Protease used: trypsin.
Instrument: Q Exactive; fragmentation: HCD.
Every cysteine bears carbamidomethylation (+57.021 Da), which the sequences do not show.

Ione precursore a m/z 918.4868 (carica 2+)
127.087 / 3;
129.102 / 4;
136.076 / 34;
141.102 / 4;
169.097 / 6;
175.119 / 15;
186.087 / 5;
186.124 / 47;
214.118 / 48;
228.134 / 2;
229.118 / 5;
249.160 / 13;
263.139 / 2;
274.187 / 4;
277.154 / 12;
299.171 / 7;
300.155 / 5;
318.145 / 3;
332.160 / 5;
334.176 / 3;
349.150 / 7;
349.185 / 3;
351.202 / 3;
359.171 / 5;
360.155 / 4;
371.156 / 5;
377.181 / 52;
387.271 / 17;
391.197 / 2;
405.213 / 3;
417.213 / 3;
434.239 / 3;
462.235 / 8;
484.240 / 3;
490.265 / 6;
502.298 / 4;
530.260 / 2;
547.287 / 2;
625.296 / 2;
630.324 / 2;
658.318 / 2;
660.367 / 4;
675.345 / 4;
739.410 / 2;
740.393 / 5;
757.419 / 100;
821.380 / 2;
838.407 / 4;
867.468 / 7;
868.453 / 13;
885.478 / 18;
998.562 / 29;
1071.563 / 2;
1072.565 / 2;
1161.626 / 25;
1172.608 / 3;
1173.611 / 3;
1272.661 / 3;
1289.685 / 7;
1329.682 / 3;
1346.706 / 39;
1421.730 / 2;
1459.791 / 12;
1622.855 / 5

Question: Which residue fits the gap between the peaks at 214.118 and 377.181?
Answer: The spacing of 163.063 matches tyrosine (Y), whose residue mass is 163.063.

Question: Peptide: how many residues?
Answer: The peptide is 16 residues long.

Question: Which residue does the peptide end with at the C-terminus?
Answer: R, arginine.

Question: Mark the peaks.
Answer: y(1) +R = 175.119, y(2) +V = 274.187, y(3) +I = 387.271, y(4) +D = 502.298, y(6) +GT = 660.367, y(7) +P = 757.419, y(8) +Q = 885.478, y(9) +L = 998.562, y(10) +Y = 1161.626, y(11) +Q = 1289.685, y(12) +G = 1346.706, y(13) +L = 1459.791, y(14) +Y = 1622.855, b(2) +NV = 214.118, b(3) +Y = 377.181, b(4) +L = 490.265, b(5) +G = 547.287, b(6) +Q = 675.345, b(7) +Y = 838.407, y(7)-H2O = 739.410, y(7)-NH3 = 740.393, y(8)-H2O = 867.468, y(8)-NH3 = 868.453, y(8)-H2O++ = 434.239, y(11)-NH3 = 1272.661, y(12)-NH3 = 1329.682, b(3)-H2O = 359.171, b(3)-NH3 = 360.155, b(5)-NH3 = 530.260, b(6)-NH3 = 658.318, b(7)-NH3 = 821.380, a(2) = 186.124, a(3) = 349.185, int(GQ) = 186.087, int(DI) = 229.118, int(YL-CO) = 249.160, int(VY) = 263.139, int(YL) = 277.154, int(LGQ) = 299.171, int(YLG) = 334.176, int(GQY) = 349.150, int(PGTD) = 371.156, int(QYL) = 405.213, int(YLGQ) = 462.235, int(PGTDI) = 484.240, imm Y = 136.076

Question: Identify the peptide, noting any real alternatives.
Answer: NVYLGQYLQPGTDIVR (99%)

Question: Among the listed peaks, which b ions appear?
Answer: b2, b3, b4, b5, b6 and b7.

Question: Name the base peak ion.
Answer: m/z 757.419 corresponds to y(7), i.e. the last 7 residues (PGTDIVR), charge 1+.